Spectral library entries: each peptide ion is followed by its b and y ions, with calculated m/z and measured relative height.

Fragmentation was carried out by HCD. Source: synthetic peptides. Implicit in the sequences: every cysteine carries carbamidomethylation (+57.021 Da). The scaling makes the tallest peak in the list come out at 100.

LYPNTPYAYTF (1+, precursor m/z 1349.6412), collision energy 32
267.134 17 y2
277.155 8 b2
430.197 7 y3
589.298 7 b5
761.350 100 y6
862.398 21 y7
920.451 9 b8
1073.494 34 y9

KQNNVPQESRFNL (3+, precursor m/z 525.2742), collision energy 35
132.102 12 y1
243.127 6 b4 2+
246.145 3 y2
257.161 6 b2
292.661 3 b5 2+
341.188 3 b6 2+
371.204 9 b3
393.213 2 y3
447.227 2 y7 2+
485.247 90 b4
495.754 70 y8 2+
584.315 84 b5
591.305 3 b10 2+
636.346 60 y5
664.839 2 b11 2+
681.368 4 b6
721.860 9 b12 2+
723.360 4 y12 2+
765.389 92 y6
809.426 3 b7
893.448 56 y7
990.500 100 y8

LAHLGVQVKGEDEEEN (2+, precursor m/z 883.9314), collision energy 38
133.061 12 y1
185.128 1 b2
262.103 2 y2
322.187 100 b3
435.271 10 b4
492.293 14 b5
566.827 2 b11 2+
591.361 13 b6
719.420 14 b7
818.488 9 b8
946.583 1 b9
949.375 7 y8
1048.443 2 y9
1132.647 3 b11
1332.591 3 y12

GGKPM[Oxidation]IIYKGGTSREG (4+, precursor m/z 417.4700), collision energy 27
115.050 7 b2
244.120 14 b5 2+
275.135 10 y5 2+
340.198 6 b4
356.521 4 y10 3+
361.183 4 y3
396.204 47 y8 2+
448.215 20 y4
475.578 45 y13 3+
477.736 93 y9 2+
487.233 48 b5
518.277 29 y14 3+
531.280 5 b15 3+
531.294 5 b10 2+
534.278 59 y10 2+
537.284 64 y15 3+
559.805 6 b11 2+
590.820 28 y11 2+
600.317 33 b6
606.284 11 y6
663.306 100 y7
712.864 48 y13 2+
791.401 15 y8
954.464 5 y9

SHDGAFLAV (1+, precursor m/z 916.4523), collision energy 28
225.098 26 b2
340.125 19 b3
397.147 13 b4
468.184 63 b5
615.252 83 b6
728.336 100 b7
799.373 73 b8

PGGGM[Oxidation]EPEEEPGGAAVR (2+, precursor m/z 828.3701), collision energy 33
155.081 8 b2
175.119 14 y1
212.103 10 b3
269.124 16 b4
274.187 3 y2
345.224 7 y3
416.160 14 b5
416.262 2 y4
473.283 3 y5
530.305 4 y6
545.202 31 b6
556.273 9 y11 2+
627.357 78 y7
642.255 1 b7
756.400 21 y8
771.298 4 b8
779.844 2 y16 2+
885.442 16 y9
900.340 3 b9
1014.485 7 y10
1029.383 5 b10
1111.538 100 y11
1240.580 13 y12
1444.637 1 y14
1501.659 1 y15
1558.680 1 y16

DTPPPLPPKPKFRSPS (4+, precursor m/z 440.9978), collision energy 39
106.050 37 y1
203.103 8 y2
217.082 19 b2
314.135 2 b3
361.203 2 y6 2+
380.889 6 y10 3+
409.730 28 y7 2+
411.187 11 b4
446.236 2 y4
473.777 10 y8 2+
483.286 10 y13 3+
491.286 2 b13 3+
508.240 3 b5
520.296 2 b14 3+
522.303 32 y9 2+
570.830 100 y10 2+
593.304 19 y5
627.372 4 y11 2+
675.898 7 y12 2+
721.399 11 y6
724.425 7 y13 2+
818.452 71 y7
946.547 4 y8
1043.600 13 y9
1140.652 6 y10

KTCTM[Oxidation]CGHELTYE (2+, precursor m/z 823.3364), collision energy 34
148.060 7 y1
230.150 9 b2
311.124 32 y2
390.181 3 b3
412.171 5 y3
491.228 3 b4
496.691 65 b8 2+
561.212 100 b9 2+
617.754 34 b10 2+
638.264 3 b5
668.278 13 b11 2+
749.810 5 b12 2+
791.357 10 y6
855.316 11 b7
992.375 10 b8
1008.409 3 y8
1121.417 7 b9
1234.501 3 b10

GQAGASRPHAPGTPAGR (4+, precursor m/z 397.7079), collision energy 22
175.119 1 y1
186.087 33 b2
200.619 68 y4 2+
232.140 6 y2
251.143 1 y5 2+
257.124 5 b3
303.178 17 y3
328.180 29 y7 2+
363.185 1 b12 3+
363.188 1 b8 2+
363.698 3 y8 2+
385.183 7 b5
400.230 60 y4
425.562 1 y13 3+
431.718 4 b9 2+
432.228 1 y9 2+
444.569 12 y14 3+
467.236 10 b10 2+
468.248 100 y15 3+
501.278 2 y5
544.273 16 b12 2+
558.299 5 y6
594.797 20 b13 2+
602.321 3 y12 2+
637.839 1 y13 2+
655.352 19 y7
666.350 4 y14 2+
933.465 4 b10